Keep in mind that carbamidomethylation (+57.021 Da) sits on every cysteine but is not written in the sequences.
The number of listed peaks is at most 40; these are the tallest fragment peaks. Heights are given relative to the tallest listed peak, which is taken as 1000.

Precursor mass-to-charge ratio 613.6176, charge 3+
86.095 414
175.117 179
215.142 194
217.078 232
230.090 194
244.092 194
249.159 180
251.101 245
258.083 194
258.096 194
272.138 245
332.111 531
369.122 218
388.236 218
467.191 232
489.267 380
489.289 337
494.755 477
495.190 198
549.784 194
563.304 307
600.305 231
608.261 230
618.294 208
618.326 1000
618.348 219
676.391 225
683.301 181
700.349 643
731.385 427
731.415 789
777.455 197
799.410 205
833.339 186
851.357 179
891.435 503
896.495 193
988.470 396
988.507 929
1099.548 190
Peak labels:
m/z 618.326: y5
m/z 731.415: y6
m/z 332.111: b3
m/z 891.435: y7
m/z 494.755: y8++
m/z 86.095: L/I immonium
m/z 988.470: y8
m/z 489.289: y4
m/z 272.138: y2-NH3
m/z 217.078: b2
m/z 600.305: y5-H2O
m/z 608.261: b5
m/z 388.236: y3
m/z 244.092: int(DQ)
m/z 549.784: y9-H2O++
m/z 1099.548: y9-NH3
m/z 833.339: b7-H2O
m/z 175.117: y1
m/z 851.357: b7
Leading candidate: TDDYLDQPCLETVNR
Confidence: 99%
Elemental formula: C76H119N21O30S; Calculated monoisotopic mass: 1837.8152 Da; Explained intensity: 53%; Backbone bonds with an ion: 10 of 14; Precursor neutral mass: 1837.831 Da; Residues the ladder does not order: T1-D2, Y4-L5, D6-Q7, V13-N14

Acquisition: This one is from Homo sapiens. Experimental condition: strain: 414C2 induced pluripotent stem cell line; material: cells. Proteins were proteolysed with trypsin. Data acquired on TripleTOF 5600.